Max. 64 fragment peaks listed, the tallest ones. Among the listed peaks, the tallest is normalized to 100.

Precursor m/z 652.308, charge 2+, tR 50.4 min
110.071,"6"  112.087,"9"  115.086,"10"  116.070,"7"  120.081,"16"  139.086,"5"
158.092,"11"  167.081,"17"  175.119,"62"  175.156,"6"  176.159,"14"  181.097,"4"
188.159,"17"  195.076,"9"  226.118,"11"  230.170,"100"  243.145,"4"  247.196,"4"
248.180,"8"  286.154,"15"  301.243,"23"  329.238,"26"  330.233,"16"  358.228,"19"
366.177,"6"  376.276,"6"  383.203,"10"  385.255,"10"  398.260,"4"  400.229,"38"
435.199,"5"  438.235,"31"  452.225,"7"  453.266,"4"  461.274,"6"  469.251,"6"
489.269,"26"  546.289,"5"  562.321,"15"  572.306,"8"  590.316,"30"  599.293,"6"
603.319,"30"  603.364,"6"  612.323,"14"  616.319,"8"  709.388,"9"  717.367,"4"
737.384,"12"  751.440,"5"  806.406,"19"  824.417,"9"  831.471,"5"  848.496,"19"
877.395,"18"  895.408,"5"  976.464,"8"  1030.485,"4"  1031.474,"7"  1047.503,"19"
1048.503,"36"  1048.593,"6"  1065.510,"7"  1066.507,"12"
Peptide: [+229.1629]-VC[+57.0215]TFS[+79.9663]PQR - 0.99
Modifications: a TMT 6/10/11-plex tag on the N-terminus, carbamidomethylation on C2 and phosphorylation on S5 | Elemental formula: C50[13C]4H88N14[15N]O18PS | Cleavages seen: 6 of 7 | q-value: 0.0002 | Species: Homo sapiens | Observed mass: 1302.601 Da
Peaks accounted for:
intact tag: 230.170
y1: 175.119
y3: 400.229
b3: 590.316
p-H3PO4²⁺: 603.319
b1: 329.238
b2: 489.269
a1: 301.243
b5-H3PO4: 806.406
y7-H3PO4: 877.395
imm. F: 120.081
a3: 562.321
y2-NH3: 286.154
b4: 737.384
internal PQ: 226.118
y1-NH3: 158.092
y3-NH3: 383.203
imm. R-NH3: 112.087
a4: 709.388
b3-H2O: 572.306
y5-H3PO4: 616.319
a2: 461.274
y4-H3PO4: 469.251
y6-H3PO4: 717.367

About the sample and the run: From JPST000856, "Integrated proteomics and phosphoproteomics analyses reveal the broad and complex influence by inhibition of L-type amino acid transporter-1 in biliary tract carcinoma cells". Sample species: Homo sapiens. Experimental condition: strain: KKU-100; material: biliary tract cancer cells; extract: IMAC phosphopeptide enrichment. The enzyme used for digestion was trypsin. The experiment used Q Exactive as its mass spectrometer.